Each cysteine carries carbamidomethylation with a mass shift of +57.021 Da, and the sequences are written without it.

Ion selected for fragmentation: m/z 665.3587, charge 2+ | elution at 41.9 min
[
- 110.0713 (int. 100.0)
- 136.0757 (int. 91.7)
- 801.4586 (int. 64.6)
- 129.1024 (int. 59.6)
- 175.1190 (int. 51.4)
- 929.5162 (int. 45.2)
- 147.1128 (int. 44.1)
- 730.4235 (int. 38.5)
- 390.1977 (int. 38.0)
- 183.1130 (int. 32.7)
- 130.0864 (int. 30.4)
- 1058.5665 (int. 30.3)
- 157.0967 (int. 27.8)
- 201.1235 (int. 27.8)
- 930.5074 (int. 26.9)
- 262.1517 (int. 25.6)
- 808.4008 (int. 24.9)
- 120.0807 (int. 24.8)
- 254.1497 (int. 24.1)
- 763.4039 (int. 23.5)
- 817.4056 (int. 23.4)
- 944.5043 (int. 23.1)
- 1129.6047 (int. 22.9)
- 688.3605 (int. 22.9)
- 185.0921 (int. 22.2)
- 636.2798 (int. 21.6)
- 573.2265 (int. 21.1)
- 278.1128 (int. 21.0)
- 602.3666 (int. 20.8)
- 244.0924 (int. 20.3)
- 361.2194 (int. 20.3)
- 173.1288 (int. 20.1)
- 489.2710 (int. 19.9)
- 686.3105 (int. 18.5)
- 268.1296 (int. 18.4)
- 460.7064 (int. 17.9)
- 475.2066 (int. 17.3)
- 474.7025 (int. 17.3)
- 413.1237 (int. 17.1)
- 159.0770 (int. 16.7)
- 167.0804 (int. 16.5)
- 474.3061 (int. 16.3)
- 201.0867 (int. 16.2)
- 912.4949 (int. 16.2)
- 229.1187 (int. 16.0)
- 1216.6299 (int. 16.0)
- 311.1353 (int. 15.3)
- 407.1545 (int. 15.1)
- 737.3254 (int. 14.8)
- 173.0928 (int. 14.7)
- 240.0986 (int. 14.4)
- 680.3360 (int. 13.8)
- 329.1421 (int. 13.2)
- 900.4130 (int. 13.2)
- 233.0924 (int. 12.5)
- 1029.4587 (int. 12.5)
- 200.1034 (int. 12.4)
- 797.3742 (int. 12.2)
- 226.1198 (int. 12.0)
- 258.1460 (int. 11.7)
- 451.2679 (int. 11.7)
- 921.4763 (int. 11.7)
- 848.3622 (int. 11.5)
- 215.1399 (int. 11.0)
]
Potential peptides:
* LSAEQAQQLVSR [confident, 99%]
Modified residues: none
Formula: C55H96N18O20
Theoretical neutral mass: 1328.7048 Da
Mass error: -1.5 ppm
Share of listed intensity explained: 30%
Bonds covered: 11 of 11
Protein: Cell cycle and apoptosis regulator 2 (CCAR2, G1T501)
Order not shown by the fragments: none
Peak assignments: 173.1288 (a2), 175.1190 (y1), 183.1130 (b2-H2O), 201.1235 (b2), 254.1497 (b3-H2O), 262.1517 (y2), 361.2194 (y3), 474.3061 (y4), 602.3666 (y5), 730.4235 (y6), 801.4586 (y7), 912.4949 (y8-NH3), 929.5162 (y8), 1058.5665 (y9), 1129.6047 (y10), 1216.6299 (y11)
Probable co-eluting peptide: HGCAFLVDEVQTGGGCTGK (3+, m/z 664.97): 147.1128 (y1), 573.2265 (b5), 636.2798 (y7), 686.3105 (b6), 737.3254 (y8)

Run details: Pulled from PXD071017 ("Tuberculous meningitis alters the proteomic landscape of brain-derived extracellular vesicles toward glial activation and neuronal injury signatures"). Sample species: Oryctolagus cuniculus. Conditions of this sample: material: brain-derived extracellular vesicles. Digestion protease: trypsin. MS instrument: Orbitrap Exploris 240.